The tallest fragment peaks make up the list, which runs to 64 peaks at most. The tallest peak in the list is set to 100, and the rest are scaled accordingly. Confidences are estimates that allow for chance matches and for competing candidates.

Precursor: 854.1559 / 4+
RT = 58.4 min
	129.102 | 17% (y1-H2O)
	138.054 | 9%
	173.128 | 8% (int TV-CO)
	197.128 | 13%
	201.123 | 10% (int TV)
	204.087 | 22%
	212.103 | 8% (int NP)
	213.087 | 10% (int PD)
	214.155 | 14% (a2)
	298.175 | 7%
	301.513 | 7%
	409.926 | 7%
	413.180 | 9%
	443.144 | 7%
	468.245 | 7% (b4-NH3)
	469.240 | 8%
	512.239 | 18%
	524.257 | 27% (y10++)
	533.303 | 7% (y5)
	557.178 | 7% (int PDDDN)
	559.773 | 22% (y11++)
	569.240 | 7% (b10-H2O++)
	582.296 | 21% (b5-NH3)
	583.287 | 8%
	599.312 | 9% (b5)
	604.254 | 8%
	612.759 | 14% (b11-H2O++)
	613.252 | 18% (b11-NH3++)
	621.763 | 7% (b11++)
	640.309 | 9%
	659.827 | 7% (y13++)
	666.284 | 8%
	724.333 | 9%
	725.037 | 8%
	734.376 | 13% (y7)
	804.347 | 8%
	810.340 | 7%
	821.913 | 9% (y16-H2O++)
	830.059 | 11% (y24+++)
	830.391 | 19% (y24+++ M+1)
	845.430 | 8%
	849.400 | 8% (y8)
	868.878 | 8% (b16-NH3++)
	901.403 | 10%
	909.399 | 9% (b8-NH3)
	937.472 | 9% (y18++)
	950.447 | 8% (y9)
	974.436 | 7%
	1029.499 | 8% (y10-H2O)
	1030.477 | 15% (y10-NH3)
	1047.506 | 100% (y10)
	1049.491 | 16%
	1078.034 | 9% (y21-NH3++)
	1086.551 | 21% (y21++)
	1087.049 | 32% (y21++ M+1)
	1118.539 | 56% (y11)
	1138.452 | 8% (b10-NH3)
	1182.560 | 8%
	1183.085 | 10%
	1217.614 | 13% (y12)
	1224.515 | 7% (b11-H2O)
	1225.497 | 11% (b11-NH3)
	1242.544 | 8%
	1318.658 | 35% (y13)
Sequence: QIKDNPDDDNSPSNNVQTITVAPTDNSSGNKK
Conf.: 0.90
Could also be: -
Modifications: none
Calculated mass: 3412.5979 Da
Mass error: -1.0 ppm
Explained intensity: 72%
Backbone bonds with an ion: 12 of 31
Protein match: Ras-related protein Rab-11A (DPMN_038394, A0A9D4MGM6)
Order taken from the database: Q1-N5, P6-D8, D9-S11, P12-N14, N15-I19, N26-S27, S28-K32

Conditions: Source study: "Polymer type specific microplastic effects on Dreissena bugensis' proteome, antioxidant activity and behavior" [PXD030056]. In terms of species, the sample is from Dreissena rostriformis bugensis. The sample: material: digestive gland. The peptides come from proteins digested with trypsin. Data acquired on Q Exactive HF-X.